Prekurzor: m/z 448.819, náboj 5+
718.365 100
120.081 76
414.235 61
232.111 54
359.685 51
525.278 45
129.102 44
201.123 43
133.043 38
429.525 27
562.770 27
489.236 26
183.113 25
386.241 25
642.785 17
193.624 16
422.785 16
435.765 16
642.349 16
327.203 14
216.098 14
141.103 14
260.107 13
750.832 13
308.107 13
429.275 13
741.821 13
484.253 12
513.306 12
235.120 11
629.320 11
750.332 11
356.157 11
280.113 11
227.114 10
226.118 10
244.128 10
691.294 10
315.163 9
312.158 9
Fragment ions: Imm-F (120.081), Imm-C(cam) (133.043), int VT-H2O (183.113), int VT (201.123), int TN (216.098), b2-H2O (226.118), y2 (227.114), int C(cam)V-CO (232.111), int PH (235.120), b2 (244.128), int C(cam)V (260.107), int C(cam)F-CO (280.113), int C(cam)F (308.107), y3 (356.157), y6^2+ (359.685), a4 (386.241), b4 (414.235), y4 (484.253), y8^2+ (489.236), b5 (513.306), y9^2+ (562.770), int PHKEH (629.320), b6 (642.349), y10^2+ (642.785), y11-NH3^2+ (691.294), y6 (718.365), y12-NH3^2+ (741.821), y12^2+ (750.332), y12^2+ isotope (750.832)
Interpretation: DKGIVEVTNC(cam)FC(cam)VPHKEHA (confidence 99%)
Chemical formula: C96H150N28O30S2
Backbone bonds with an ion: 12 of 18
Stretches of unproven order: D1-K2, G3-I4, T8-N9, C12-V13, P14-H15, H18-A19

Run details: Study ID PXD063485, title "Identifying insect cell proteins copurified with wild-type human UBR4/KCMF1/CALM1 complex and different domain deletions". Sample organism: Trichoplusia ni. Recorded for this sample: strain: High Five cells; material: purified recombinant human UBR4/KCMF1/CALM1 complex with copurified insect proteins; extract: HisTrap affinity and size-exclusion purification. The protease used was Asp-N. The instrument in this experiment was Orbitrap Exploris 480; ions were fragmented by HCD.